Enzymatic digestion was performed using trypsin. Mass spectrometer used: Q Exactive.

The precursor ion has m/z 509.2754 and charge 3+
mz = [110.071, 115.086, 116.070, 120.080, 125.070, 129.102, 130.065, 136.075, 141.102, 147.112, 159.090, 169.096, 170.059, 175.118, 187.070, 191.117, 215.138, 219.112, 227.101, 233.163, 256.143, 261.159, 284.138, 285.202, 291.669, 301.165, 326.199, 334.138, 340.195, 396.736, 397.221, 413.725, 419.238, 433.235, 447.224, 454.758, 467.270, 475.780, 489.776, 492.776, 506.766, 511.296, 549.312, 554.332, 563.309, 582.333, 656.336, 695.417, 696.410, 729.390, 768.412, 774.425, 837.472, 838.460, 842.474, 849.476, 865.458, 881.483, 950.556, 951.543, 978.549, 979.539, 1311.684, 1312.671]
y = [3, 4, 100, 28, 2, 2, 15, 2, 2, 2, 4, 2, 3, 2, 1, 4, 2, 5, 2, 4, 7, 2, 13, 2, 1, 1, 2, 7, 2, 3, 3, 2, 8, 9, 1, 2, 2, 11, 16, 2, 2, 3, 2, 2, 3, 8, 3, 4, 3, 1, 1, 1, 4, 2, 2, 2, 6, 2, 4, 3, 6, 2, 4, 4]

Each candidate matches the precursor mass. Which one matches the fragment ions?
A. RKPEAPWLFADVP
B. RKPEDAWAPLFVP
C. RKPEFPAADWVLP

Candidate A.

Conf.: confident
Interpreted peaks: [(116.070, "y1"), (120.080, "Imm-F"), (141.102, "internal-AP-CO"), (159.090, "Imm-W"), (169.096, "internal-AP"), (187.070, "internal-AD"), (191.117, "internal-FA-CO"), (215.138, "y2"), (219.112, "internal-FA"), (227.101, "internal-PE"), (233.163, "internal-LF-CO"), (256.143, "internal-PW-CO"), (261.159, "internal-LF"), (284.138, "internal-PW"), (285.202, "b2"), (291.669, "b5^2+"), (334.138, "internal-FAD"), (340.195, "b6^2+"), (397.221, "internal-PWL"), (433.235, "b7^2+"), (447.224, "internal-LFAD"), (489.776, "b8^2+"), (511.296, "b4"), (563.309, "b9^2+"), (582.333, "b5"), (656.336, "b11^2+"), (837.472, "a7"), (865.458, "b7"), (950.556, "a8"), (978.549, "b8"), (1311.684, "b11")]